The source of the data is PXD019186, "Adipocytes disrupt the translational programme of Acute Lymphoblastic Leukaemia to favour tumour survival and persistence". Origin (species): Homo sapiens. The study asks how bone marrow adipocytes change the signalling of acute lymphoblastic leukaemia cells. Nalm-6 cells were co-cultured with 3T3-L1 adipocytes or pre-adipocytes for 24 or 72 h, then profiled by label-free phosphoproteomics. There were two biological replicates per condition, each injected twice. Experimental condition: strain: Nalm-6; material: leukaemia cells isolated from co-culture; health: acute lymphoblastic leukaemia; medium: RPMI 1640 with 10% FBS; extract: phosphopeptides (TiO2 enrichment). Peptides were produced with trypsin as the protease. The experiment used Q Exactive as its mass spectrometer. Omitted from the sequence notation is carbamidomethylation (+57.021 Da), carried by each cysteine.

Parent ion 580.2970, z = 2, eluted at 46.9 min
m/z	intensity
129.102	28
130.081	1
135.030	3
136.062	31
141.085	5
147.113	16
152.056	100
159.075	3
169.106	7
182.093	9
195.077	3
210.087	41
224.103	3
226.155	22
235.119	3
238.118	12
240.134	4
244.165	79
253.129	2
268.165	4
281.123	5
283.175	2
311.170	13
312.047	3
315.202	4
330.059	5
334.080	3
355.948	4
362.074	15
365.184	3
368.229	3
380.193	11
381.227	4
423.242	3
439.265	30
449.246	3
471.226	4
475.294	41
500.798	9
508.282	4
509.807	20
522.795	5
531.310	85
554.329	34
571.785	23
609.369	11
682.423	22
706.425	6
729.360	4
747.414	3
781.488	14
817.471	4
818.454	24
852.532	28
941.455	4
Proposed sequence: APAAS[+79.9663]KAPAAPK - 0.98
Theoretical neutral mass: 1158.5798 Da | Error: -0.3 ppm | Protein match: Protein NYNRIN (NYNRIN, Q9P2P1) | Position in protein: 656-667 | Species: Homo sapiens | Residues the ladder does not order: A1-A3, A7-A9
Identified fragments:
* 129.10 = y1-H2O
* 147.11 = y1
* 226.16 = y2-H2O
* 240.13 = b3
* 244.17 = y2
* 283.18 = a4
* 311.17 = b4
* 315.20 = y3
* 368.23 = y4-H2O
* 380.19 = b5-H3PO4
* 508.28 = b6-H3PO4
* 531.31 = parent-H3PO4++
* 554.33 = y6
* 571.79 = parent-NH3++
* 682.42 = y7
* 747.41 = b9-H3PO4
* 818.45 = b10-H3PO4